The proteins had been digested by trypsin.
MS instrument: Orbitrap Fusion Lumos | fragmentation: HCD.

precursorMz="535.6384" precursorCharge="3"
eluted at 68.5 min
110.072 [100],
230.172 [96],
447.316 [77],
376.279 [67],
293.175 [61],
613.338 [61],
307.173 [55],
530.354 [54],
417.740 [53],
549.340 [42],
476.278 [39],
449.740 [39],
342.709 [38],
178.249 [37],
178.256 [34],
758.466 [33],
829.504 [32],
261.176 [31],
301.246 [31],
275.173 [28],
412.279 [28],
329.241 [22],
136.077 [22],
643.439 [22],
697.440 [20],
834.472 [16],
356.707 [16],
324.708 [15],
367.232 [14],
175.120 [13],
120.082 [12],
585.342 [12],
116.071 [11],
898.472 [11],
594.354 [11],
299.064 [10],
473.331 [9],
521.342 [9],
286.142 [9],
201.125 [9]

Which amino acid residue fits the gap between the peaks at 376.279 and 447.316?
The separation is 71.037, consistent with alanine (A) at residue mass 71.037.

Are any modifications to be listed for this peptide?
Yes, this peptide has a TMT 6/10/11-plex tag on the N-terminus, oxidation on M2, oxidation on M8 and a TMT 6/10/11-plex tag on K10.

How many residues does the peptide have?
It contains 10 residues.

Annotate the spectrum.
y1	376.279
y2	447.316
y3	594.354
b1	329.241
b2	476.278
b3	613.338
b3²⁺	307.173
b4²⁺	356.707
b6	898.472
b6²⁺	449.740
y3-CH4SO	530.354
y4-CH4SO	643.439
y5-CH4SO	758.466
y6-CH4SO	829.504
b2-CH4SO	412.279
b3-CH4SO	549.340
b6-CH4SO	834.472
a1	301.246
a3	585.342
internal VAD	286.142
Imm-H	110.072
cleaved tag	230.172

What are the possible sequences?
(tmt)-VM(ox)HVADLM(ox)AK(tmt) (99%)

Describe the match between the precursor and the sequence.
With a calculated m/z of 535.6350, the error comes to +6.4 ppm.

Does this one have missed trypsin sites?
None.

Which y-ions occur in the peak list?
y1, y2 and y3.